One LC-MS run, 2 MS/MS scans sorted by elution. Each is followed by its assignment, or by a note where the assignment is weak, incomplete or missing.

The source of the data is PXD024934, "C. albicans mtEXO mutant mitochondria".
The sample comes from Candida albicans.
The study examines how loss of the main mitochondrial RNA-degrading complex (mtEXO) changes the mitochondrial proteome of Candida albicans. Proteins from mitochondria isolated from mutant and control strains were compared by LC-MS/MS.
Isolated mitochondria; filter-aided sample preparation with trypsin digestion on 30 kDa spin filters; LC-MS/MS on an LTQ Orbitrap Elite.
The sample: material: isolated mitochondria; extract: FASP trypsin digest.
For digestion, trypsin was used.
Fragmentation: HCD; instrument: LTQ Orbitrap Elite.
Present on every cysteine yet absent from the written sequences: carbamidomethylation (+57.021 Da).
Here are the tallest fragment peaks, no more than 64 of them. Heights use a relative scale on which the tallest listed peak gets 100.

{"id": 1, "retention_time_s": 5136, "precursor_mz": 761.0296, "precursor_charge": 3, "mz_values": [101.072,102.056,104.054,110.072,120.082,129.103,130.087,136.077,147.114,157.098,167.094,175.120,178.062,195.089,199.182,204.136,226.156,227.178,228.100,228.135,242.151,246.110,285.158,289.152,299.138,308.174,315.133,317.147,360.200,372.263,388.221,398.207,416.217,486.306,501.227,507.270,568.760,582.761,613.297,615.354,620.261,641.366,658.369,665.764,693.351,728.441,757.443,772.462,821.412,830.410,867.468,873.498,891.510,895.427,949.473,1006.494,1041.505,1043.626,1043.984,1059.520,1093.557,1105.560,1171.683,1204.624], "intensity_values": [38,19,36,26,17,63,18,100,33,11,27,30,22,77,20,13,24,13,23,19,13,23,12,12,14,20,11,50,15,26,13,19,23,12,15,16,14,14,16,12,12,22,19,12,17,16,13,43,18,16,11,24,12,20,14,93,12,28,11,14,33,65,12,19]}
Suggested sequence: GHLENISNNYMIGAINAENGK with a sodium ion in place of a proton (+21.982 Da) (unlocalised)
Confidence in the match: low
Neutral mass: 2280.067 Da
Matched peaks: 136.077 is imm. Y | 195.089 is b2 | 129.103 is y1-H2O | 104.054 is imm. M | 147.114 is y1 | 167.094 is a2 | 110.072 is imm. H | 308.174 is b3 | 102.056 is imm. E | 130.087 is y1-NH3 | 501.227 is b9^2+ | 582.761 is b10^2+ | 204.136 is y2 | 242.151 is int(IGA) | 315.133 is int(NAE)

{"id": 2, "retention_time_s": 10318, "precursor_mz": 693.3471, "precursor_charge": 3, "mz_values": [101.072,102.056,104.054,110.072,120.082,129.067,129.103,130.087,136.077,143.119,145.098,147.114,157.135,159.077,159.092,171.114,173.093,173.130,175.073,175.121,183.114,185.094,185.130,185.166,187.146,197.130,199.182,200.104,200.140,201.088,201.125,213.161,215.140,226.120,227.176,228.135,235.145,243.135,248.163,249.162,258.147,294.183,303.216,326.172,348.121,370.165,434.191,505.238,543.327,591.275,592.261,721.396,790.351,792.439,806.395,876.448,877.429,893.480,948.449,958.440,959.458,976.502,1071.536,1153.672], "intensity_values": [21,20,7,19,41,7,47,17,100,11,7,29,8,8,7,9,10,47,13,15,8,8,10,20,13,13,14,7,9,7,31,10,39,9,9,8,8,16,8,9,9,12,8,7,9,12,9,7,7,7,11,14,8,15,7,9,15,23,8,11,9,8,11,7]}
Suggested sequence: EITTSEEIAQVATISAN[Deamidated]GDK
Confidence in the match: high
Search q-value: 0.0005 | Taxon: Candida albicans | Neutral mass: 2077.019 Da | Residues the ladder does not order: E1-I2, T3-E7, I8-Q10, T13-I14, S15-A16, N17-D19
Matched peaks: 129.103 is y1-H2O | 215.140 is a2 | 147.114 is y1 | 101.072 is imm. Q | 102.056 is a1 | 130.087 is y1-NH3 | 243.135 is b2 | 877.429 is y9 | 592.261 is y6 | 434.191 is y4 | 976.502 is y10 | 790.351 is b7 | 806.395 is y8 | 326.172 is b3-H2O